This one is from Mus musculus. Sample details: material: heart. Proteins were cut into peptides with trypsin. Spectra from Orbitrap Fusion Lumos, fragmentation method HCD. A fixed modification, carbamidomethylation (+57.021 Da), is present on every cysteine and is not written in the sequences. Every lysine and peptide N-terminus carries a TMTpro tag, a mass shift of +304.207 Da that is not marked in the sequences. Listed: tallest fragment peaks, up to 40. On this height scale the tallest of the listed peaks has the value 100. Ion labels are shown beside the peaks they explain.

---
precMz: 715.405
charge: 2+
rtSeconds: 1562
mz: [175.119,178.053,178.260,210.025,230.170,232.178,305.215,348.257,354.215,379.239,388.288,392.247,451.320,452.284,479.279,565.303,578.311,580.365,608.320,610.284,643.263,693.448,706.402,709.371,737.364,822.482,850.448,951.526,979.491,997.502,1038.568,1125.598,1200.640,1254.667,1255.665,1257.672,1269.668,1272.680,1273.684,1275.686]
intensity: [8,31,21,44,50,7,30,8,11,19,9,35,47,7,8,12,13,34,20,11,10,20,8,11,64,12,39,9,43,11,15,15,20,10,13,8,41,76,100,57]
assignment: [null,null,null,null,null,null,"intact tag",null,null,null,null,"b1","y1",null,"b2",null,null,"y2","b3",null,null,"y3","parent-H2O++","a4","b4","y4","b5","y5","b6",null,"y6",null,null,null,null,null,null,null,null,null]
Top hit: SSEEIEK, probability 95%
Modifications: only the fixed ones | Chemical formula: C49[13C]14H106N10[15N]4O22 | Calculated monoisotopic mass: 1428.7957 Da | Share of listed intensity explained: 39% | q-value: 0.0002 | Precursor neutral mass: 1428.795 Da | Residues whose order the peaks leave open: none